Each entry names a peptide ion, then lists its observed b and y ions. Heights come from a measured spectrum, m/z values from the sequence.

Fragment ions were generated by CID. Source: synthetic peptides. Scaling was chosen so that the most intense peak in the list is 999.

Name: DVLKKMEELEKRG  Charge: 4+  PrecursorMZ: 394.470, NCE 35
163.764 | 1 [y4³⁺]
180.621 | 5 [y3²⁺]
195.464 | 2 [b5³⁺]
201.459 | 12 [y5³⁺]
215.103 | 39 [b2]
232.140 | 5 [y2]
239.144 | 2 [b6³⁺]
244.473 | 3 [y6³⁺]
245.143 | 4 [y4²⁺]
282.158 | 10 [b7³⁺]
301.685 | 45 [y5²⁺]
325.172 | 9 [b8³⁺]
331.167 | 21 [y8³⁺]
358.212 | 13 [b6²⁺]
360.235 | 32 [y3]
362.867 | 15 [b9³⁺]
366.206 | 252 [y6²⁺]
373.866 | 19 [y9³⁺]
405.881 | 3 [b10³⁺]
416.564 | 66 [y10³⁺]
422.733 | 6 [b7²⁺]
430.727 | 19 [y7²⁺]
448.579 | 55 [b11³⁺]
454.259 | 999 [y11³⁺]
456.282 | 8 [b4]
487.255 | 47 [b8²⁺]
487.282 | 47 [y12³⁺]
489.278 | 26 [y4]
496.247 | 62 [y8²⁺]
500.613 | 23 [b12³⁺]
560.295 | 135 [y9²⁺]
584.377 | 7 [b5]
602.362 | 13 [y5]
608.318 | 2 [b10²⁺]
624.342 | 26 [y10²⁺]
672.366 | 1 [b11²⁺]
680.884 | 3 [y11²⁺]
715.417 | 1 [b6]
730.419 | 1 [y12²⁺]
731.405 | 3 [y6]
750.416 | 1 [b12²⁺]
844.460 | 1 [b7]
860.447 | 2 [y7]
973.502 | 1 [b8]
991.488 | 1 [y8]

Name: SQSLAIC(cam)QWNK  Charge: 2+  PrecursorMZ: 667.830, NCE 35
216.098 | 162 [b2]
261.156 | 104 [y2]
303.130 | 79 [b3]
368.166 | 8 [y5²⁺]
416.214 | 54 [b4]
447.235 | 169 [y3]
460.226 | 9 [y7²⁺]
487.251 | 194 [b5]
516.768 | 6 [y8²⁺]
560.284 | 81 [y9²⁺]
575.294 | 170 [y4]
600.335 | 294 [b6]
624.314 | 23 [y10²⁺]
735.324 | 999 [y5]
760.366 | 74 [b7]
848.408 | 708 [y6]
888.424 | 80 [b8]
919.445 | 757 [y7]
1032.530 | 222 [y8]
1074.504 | 114 [b9]
1119.562 | 657 [y9]
1188.547 | 153 [b10]

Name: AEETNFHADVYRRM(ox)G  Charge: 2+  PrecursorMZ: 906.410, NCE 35
330.130 | 13 [b3]
379.176 | 42 [y3]
415.177 | 46 [b7²⁺]
450.696 | 7 [b8²⁺]
492.240 | 27 [y8²⁺]
508.209 | 30 [b9²⁺]
535.277 | 5 [y4]
545.220 | 11 [b5]
557.744 | 9 [b10²⁺]
634.304 | 44 [y10²⁺]
639.275 | 28 [b11²⁺]
691.325 | 29 [y11²⁺]
692.289 | 29 [b6]
698.340 | 51 [y5]
717.326 | 51 [b12²⁺]
741.849 | 177 [y12²⁺]
795.376 | 140 [b13²⁺]
797.409 | 785 [y6]
806.370 | 378 [y13²⁺]
829.348 | 91 [b7]
983.473 | 14 [y8]
1015.412 | 999 [b9]
1114.480 | 42 [b10]
1120.532 | 11 [y9]
1267.600 | 12 [y10]
1277.543 | 10 [b11]
1433.644 | 9 [b12]
1589.745 | 10 [b13]

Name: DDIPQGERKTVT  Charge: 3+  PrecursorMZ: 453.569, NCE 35
219.134 | 1 [y2]
231.061 | 36 [b2]
302.692 | 1 [y5²⁺]
320.182 | 1 [y3]
344.145 | 75 [b3]
367.214 | 1 [y6²⁺]
395.725 | 12 [y7²⁺]
441.198 | 2 [b4]
448.277 | 1 [y4]
459.754 | 13 [y8²⁺]
508.280 | 999 [y9²⁺]
564.822 | 144 [y10²⁺]
569.257 | 1 [b5]
604.378 | 1 [y5]
620.320 | 8 [b11²⁺]
622.336 | 7 [y11²⁺]
626.278 | 1 [b6]
733.420 | 1 [y6]
755.321 | 1 [b7]
790.442 | 1 [y7]
911.422 | 1 [b8]
918.500 | 1 [y8]

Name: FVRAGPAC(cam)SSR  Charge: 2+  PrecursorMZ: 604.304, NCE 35
175.119 | 67 [y1]
247.144 | 92 [b2]
262.151 | 47 [y2]
266.156 | 10 [b5²⁺]
339.155 | 35 [y6²⁺]
349.183 | 51 [y3]
350.200 | 24 [b7²⁺]
403.185 | 371 [y8²⁺]
403.245 | 371 [b3]
430.216 | 62 [b8²⁺]
473.732 | 99 [b9²⁺]
474.282 | 101 [b4]
481.235 | 161 [y9²⁺]
509.214 | 130 [y4]
517.248 | 42 [b10²⁺]
530.769 | 152 [y10²⁺]
531.304 | 233 [b5]
580.251 | 107 [y5]
628.357 | 36 [b6]
677.304 | 237 [y6]
699.394 | 289 [b7]
734.325 | 657 [y7]
805.362 | 999 [y8]
859.424 | 181 [b8]
946.456 | 170 [b9]
961.463 | 15 [y9]
1033.488 | 198 [b10]
1060.532 | 51 [y10]

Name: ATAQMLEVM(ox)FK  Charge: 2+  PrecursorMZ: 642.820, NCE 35
244.129 | 25 [b3]
294.181 | 143 [y2]
335.167 | 5 [y5²⁺]
372.188 | 128 [b4]
391.709 | 23 [y6²⁺]
441.217 | 579 [y3]
457.230 | 15 [y7²⁺]
503.228 | 298 [b5]
521.259 | 225 [y8²⁺]
540.285 | 631 [y4]
556.778 | 550 [y9²⁺]
607.301 | 75 [y10²⁺]
616.312 | 348 [b6]
669.328 | 877 [y5]
745.355 | 276 [b7]
782.412 | 999 [y6]
844.423 | 285 [b8]
913.452 | 755 [y7]
991.459 | 180 [b9]
1041.511 | 193 [y8]
1112.548 | 183 [y9]
1138.527 | 115 [b10]
1213.596 | 2 [y10]

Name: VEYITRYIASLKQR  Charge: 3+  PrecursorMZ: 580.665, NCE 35
175.119 | 5 [y1]
216.140 | 1 [y3²⁺]
229.118 | 58 [b2]
272.682 | 6 [y4²⁺]
303.178 | 15 [y2]
316.198 | 14 [y5²⁺]
351.716 | 21 [y6²⁺]
381.711 | 17 [b6²⁺]
392.182 | 25 [b3]
408.259 | 8 [y7²⁺]
431.272 | 50 [y3]
463.243 | 9 [b7²⁺]
489.790 | 5 [y8²⁺]
519.785 | 10 [b8²⁺]
544.357 | 24 [y4]
555.303 | 9 [b9²⁺]
598.819 | 3 [b10²⁺]
606.313 | 3 [b5]
618.365 | 79 [y10²⁺]
631.389 | 64 [y5]
655.361 | 1 [b11²⁺]
674.907 | 174 [y11²⁺]
702.426 | 124 [y6]
719.409 | 3 [b12²⁺]
756.438 | 999 [y12²⁺]
762.414 | 17 [b6]
783.438 | 15 [b13²⁺]
815.510 | 11 [y7]
820.960 | 185 [y13²⁺]
925.478 | 36 [b7]
978.573 | 5 [y8]
1038.562 | 15 [b8]
1109.599 | 8 [b9]
1196.631 | 5 [b10]
1309.715 | 7 [b11]
1437.810 | 1 [b12]

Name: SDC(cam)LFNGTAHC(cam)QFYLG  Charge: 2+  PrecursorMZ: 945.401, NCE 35
352.187 | 40 [y3]
363.097 | 14 [b3]
476.181 | 20 [b4]
498.224 | 8 [y8²⁺]
499.255 | 35 [y4]
548.748 | 9 [y9²⁺]
577.258 | 7 [y10²⁺]
623.249 | 65 [b5]
627.314 | 10 [y5]
632.248 | 3 [b11²⁺]
634.280 | 7 [y11²⁺]
696.277 | 34 [b12²⁺]
707.814 | 101 [y12²⁺]
737.292 | 50 [b6]
764.356 | 23 [y13²⁺]
769.811 | 218 [b13²⁺]
787.344 | 42 [y6]
794.314 | 56 [b7]
844.371 | 69 [y14²⁺]
851.343 | 817 [b14²⁺]
895.361 | 66 [b8]
901.885 | 51 [y15²⁺]
907.885 | 999 [b15²⁺]
924.403 | 121 [y7]
966.399 | 9 [b9]
995.440 | 58 [y8]
1096.488 | 32 [y9]
1103.458 | 50 [b10]
1153.510 | 97 [y10]
1263.488 | 37 [b11]
1267.552 | 110 [y11]
1391.547 | 147 [b12]
1414.621 | 57 [y12]
1527.705 | 23 [y13]
1538.615 | 215 [b13]
1687.736 | 4 [y14]
1701.678 | 32 [b14]

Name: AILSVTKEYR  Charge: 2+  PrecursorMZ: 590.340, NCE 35
175.119 | 22 [y1]
185.128 | 83 [b2]
298.213 | 63 [b3]
338.182 | 999 [y2]
348.687 | 36 [y5²⁺]
357.231 | 13 [b7²⁺]
385.245 | 52 [b4]
398.222 | 40 [y6²⁺]
441.738 | 325 [y7²⁺]
467.225 | 224 [y3]
484.313 | 57 [b5]
498.280 | 712 [y8²⁺]
503.284 | 9 [b9²⁺]
554.822 | 67 [y9²⁺]
585.361 | 17 [b6]
595.320 | 65 [y4]
696.367 | 661 [y5]
713.456 | 64 [b7]
795.436 | 245 [y6]
842.498 | 662 [b8]
882.468 | 595 [y7]
995.552 | 325 [y8]
1005.562 | 39 [b9]
1108.636 | 3 [y9]

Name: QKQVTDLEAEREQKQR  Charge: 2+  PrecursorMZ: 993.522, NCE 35
303.178 | 14 [y2]
385.219 | 30 [b3]
431.272 | 27 [y3]
484.288 | 13 [b4]
507.267 | 5 [b9²⁺]
522.781 | 74 [y8²⁺]
559.331 | 212 [y4]
585.336 | 10 [b5]
587.302 | 9 [y9²⁺]
643.844 | 824 [y10²⁺]
688.374 | 176 [y5]
700.362 | 101 [b6]
701.358 | 91 [y11²⁺]
714.360 | 12 [b12²⁺]
751.882 | 41 [y12²⁺]
778.389 | 23 [b13²⁺]
801.416 | 85 [y13²⁺]
813.446 | 7 [b7]
842.437 | 19 [b14²⁺]
844.475 | 309 [y6]
865.445 | 199 [y14²⁺]
906.466 | 158 [b15²⁺]
929.492 | 64 [y15²⁺]
942.489 | 50 [b8]
973.517 | 18 [y7]
1013.526 | 5 [b9]
1044.554 | 294 [y8]
1142.569 | 69 [b10]
1173.597 | 37 [y9]
1286.681 | 999 [y10]
1298.670 | 35 [b11]
1401.708 | 21 [y11]
1427.713 | 101 [b12]
1502.756 | 16 [y12]
1555.771 | 33 [b13]
1601.824 | 6 [y13]
1683.866 | 26 [b14]
1729.883 | 1 [y14]
1811.925 | 70 [b15]

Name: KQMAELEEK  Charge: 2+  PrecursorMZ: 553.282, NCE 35
230.123 | 11 [b4²⁺]
257.161 | 50 [b2]
276.155 | 265 [y2]
324.166 | 23 [y5²⁺]
351.186 | 48 [b6²⁺]
388.201 | 101 [b3]
405.198 | 62 [y3]
425.205 | 84 [y7²⁺]
459.238 | 100 [b4]
480.229 | 249 [b8²⁺]
489.234 | 113 [y8²⁺]
518.282 | 286 [y4]
588.281 | 134 [b5]
647.325 | 111 [y5]
701.365 | 61 [b6]
718.362 | 264 [y6]
830.408 | 567 [b7]
849.402 | 698 [y7]
959.450 | 335 [b8]
977.461 | 999 [y8]

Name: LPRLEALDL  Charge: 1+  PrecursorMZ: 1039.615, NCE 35
367.245 | 17 [b3]
431.250 | 1 [y4]
480.329 | 11 [b4]
609.372 | 106 [b5]
673.377 | 3 [y6]
680.409 | 21 [b6]
793.493 | 72 [b7]
829.478 | 126 [y7]
908.520 | 999 [b8]
926.531 | 344 [y8]

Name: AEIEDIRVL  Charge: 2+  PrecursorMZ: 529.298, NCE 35
201.087 | 322 [b2]
231.170 | 154 [y2]
314.171 | 206 [b3]
387.271 | 438 [y3]
414.217 | 172 [b7²⁺]
429.258 | 999 [y7²⁺]
443.214 | 197 [b4]
463.751 | 458 [b8²⁺]
493.779 | 44 [y8²⁺]
500.355 | 249 [y4]
558.241 | 135 [b5]
615.382 | 506 [y5]
671.325 | 228 [b6]
744.425 | 739 [y6]
827.426 | 332 [b7]
857.509 | 723 [y7]
926.494 | 173 [b8]
986.552 | 2 [y8]

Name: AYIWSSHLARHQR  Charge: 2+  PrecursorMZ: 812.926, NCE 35
235.108 | 121 [b2]
303.178 | 191 [y2]
348.192 | 284 [b3]
423.201 | 135 [b7²⁺]
440.236 | 999 [y3]
459.262 | 230 [y7²⁺]
479.743 | 13 [b8²⁺]
502.778 | 107 [y8²⁺]
515.261 | 44 [b9²⁺]
534.271 | 225 [b4]
546.294 | 247 [y9²⁺]
593.312 | 107 [b10²⁺]
596.338 | 95 [y4]
621.303 | 171 [b5]
639.334 | 437 [y10²⁺]
661.841 | 140 [b11²⁺]
667.375 | 246 [y5]
695.876 | 434 [y11²⁺]
708.335 | 134 [b6]
725.871 | 510 [b12²⁺]
777.408 | 306 [y12²⁺]
780.459 | 704 [y6]
845.394 | 290 [b7]
917.518 | 176 [y7]
958.478 | 584 [b8]
1004.550 | 93 [y8]
1029.515 | 376 [b9]
1091.582 | 131 [y9]
1185.616 | 839 [b10]
1277.661 | 80 [y10]
1322.675 | 400 [b11]
1390.745 | 12 [y11]
1450.734 | 914 [b12]